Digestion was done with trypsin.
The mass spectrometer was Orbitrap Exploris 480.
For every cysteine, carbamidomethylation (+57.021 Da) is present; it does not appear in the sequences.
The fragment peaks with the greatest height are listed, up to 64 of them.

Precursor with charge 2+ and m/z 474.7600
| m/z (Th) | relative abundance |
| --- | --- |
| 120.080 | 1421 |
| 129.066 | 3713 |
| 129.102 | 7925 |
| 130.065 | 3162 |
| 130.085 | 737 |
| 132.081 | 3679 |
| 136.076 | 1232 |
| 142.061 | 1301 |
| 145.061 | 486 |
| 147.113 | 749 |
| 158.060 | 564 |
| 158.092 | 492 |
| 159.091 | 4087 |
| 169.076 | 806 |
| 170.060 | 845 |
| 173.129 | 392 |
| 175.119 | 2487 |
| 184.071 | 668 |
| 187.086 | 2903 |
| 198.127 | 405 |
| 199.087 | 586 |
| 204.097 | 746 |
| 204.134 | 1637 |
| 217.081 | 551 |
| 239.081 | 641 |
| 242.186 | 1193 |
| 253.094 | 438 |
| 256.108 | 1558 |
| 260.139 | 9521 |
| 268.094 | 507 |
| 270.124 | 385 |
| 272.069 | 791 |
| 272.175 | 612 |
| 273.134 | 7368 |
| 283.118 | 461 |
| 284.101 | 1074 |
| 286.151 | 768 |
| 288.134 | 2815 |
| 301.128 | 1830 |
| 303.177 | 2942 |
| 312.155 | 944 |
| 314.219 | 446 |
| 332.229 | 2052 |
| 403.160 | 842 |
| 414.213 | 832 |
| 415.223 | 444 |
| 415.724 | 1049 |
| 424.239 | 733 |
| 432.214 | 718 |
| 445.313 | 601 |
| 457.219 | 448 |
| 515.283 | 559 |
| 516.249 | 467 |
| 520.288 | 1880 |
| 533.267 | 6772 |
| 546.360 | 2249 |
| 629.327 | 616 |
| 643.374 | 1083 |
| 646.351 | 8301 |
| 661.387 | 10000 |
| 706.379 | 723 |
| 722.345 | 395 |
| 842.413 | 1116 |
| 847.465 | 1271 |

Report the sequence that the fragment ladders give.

Precursor at m/z 474.7600 and 2+, hence neutral mass 947.505 Da.

y ladder as read from the C-terminus, with water plus a proton (19.018) as the base:
y1 147.113: +128.095 = K
y2 204.134: +57.021 = G
y3 332.229: +128.095 = K
y4 445.313: +113.084 = L/I
y5 546.360: +101.047 = T
y6 661.387: +115.027 = D
y7 847.465: +186.078 = W
MH+ exceeds the last y ion by 101.05, corresponding to T

b series, N-terminal residue first, counted from a proton (1.007):
b2 288.134: +287.127 = a gap (could be M + R, or T + W, in either order)
b3 403.160: +115.026 = D

For the matched peptide, TWDTLKGK, the calculated mass is 947.508 Da. The masses do not tell L from I, so that choice is not read from the ladders.

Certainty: 0.99
Marked peaks: 129.102 y1-H2O+, 130.085 y1-NH3+, 147.113 y1+, 159.091 immonium W, 204.134 y2+, 260.139 a2+, 270.124 b2-H2O+, 288.134 b2+, 314.219 y3-H2O+, 332.229 y3+, 403.160 b3+, 415.724 y7-NH3++, 424.239 y7++, 445.313 y4+, 516.249 internal-WDTL, 546.360 y5+, 643.374 y6-H2O+, 661.387 y6+, 847.465 y7+